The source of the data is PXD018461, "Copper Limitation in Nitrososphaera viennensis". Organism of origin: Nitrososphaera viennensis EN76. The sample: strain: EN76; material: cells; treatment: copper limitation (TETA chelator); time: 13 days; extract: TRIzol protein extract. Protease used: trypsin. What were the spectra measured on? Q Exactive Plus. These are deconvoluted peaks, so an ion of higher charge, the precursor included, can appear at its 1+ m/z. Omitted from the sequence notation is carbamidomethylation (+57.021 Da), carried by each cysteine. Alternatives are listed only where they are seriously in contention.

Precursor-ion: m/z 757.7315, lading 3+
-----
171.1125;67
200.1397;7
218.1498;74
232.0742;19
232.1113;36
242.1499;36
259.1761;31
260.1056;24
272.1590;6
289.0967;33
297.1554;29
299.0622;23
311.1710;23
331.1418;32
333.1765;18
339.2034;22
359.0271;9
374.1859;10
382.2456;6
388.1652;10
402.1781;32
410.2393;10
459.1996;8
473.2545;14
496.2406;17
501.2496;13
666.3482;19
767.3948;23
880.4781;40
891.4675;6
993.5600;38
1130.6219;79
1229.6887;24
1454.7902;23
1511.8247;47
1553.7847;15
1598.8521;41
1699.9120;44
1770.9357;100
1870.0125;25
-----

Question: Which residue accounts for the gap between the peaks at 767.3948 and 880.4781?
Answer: The gap is 113.0833, which matches leucine or isoleucine (L/I), residue mass 113.0841.

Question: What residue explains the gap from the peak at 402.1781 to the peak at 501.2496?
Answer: Taking the difference yields 99.0715, in agreement with valine (V), residue mass 99.0684.

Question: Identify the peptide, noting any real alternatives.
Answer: LGACVATSGPGAVHLLTGLYDAK (99%)

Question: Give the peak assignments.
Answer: b2 at 171.1125, y2-H2O at 200.1397, y2 at 218.1498, int AC at 232.0742, int CV-CO at 232.1113, b3 at 242.1499, int CV at 260.1056, int VAT at 272.1590, int GAC at 289.0967, int ACV at 331.1418, y3 at 333.1765, a4 at 374.1859, int GACV at 388.1652, b4 at 402.1781, a5 at 473.2545, y4 at 496.2406, b5 at 501.2496, y6 at 666.3482, y7 at 767.3948, y8 at 880.4781, y9 at 993.5600, y10 at 1130.6219, y11 at 1229.6887, y14 at 1454.7902, y15 at 1511.8247, y16 at 1598.8521, y17 at 1699.9120, y18 at 1770.9357, y19 at 1870.0125

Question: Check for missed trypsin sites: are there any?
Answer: It has none.